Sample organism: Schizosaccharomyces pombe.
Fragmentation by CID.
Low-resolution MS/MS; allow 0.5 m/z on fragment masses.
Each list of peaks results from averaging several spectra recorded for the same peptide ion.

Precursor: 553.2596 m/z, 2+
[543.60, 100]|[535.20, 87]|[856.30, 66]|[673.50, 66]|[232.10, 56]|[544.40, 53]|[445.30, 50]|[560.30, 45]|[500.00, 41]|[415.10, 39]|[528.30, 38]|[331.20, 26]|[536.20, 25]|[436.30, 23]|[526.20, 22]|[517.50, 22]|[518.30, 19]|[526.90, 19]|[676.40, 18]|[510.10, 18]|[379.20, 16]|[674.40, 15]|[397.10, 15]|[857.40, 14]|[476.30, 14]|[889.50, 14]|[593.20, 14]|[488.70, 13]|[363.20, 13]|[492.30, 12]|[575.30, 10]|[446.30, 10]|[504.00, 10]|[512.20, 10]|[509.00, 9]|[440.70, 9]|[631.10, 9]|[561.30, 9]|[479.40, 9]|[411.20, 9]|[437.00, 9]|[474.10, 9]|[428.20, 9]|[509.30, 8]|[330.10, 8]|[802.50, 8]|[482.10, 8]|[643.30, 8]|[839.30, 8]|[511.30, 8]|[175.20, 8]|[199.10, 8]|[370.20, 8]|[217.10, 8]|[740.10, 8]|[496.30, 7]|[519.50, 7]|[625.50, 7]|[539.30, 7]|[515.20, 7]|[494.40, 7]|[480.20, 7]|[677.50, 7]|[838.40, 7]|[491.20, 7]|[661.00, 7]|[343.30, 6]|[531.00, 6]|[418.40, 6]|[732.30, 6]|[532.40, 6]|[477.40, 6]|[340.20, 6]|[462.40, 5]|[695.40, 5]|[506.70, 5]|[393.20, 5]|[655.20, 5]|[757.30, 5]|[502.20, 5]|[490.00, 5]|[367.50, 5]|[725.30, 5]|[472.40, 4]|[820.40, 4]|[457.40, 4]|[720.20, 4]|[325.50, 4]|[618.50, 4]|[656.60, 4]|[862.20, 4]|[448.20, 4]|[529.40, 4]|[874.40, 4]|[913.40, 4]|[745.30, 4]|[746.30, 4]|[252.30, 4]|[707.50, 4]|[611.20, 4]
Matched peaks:
175.20,y1 +R
232.10,y2 +G
331.20,y3 +V
445.30,y4 +N
560.30,y5 +D
673.50,y6 +I
802.50,y7 +E
889.50,y8 +S
217.10,b2 +ES
874.40,b8
428.20,y4-NH3
199.10,b2-H2O
415.10,b4-H2O
528.30,b5-H2O
643.30,b6-H2O
757.30,b7-H2O
856.30,b8-H2O
913.40,b9-H2O
446.30,y4 isotope
529.40,b5-H2O isotope
561.30,y5 isotope
674.40,y6 isotope
Interpretation: ESSEIDNVGR (99%)
Molecular formula: C43H72N14O20; Matched intensity: 35%; Backbone bonds with an ion: 8 of 9; Protein match: Ribosome biogenesis protein bms1 (bms1, O94653); Position in protein: 404-413; Organism: Schizosaccharomyces pombe; Residues whose order the peaks leave open: E1-S2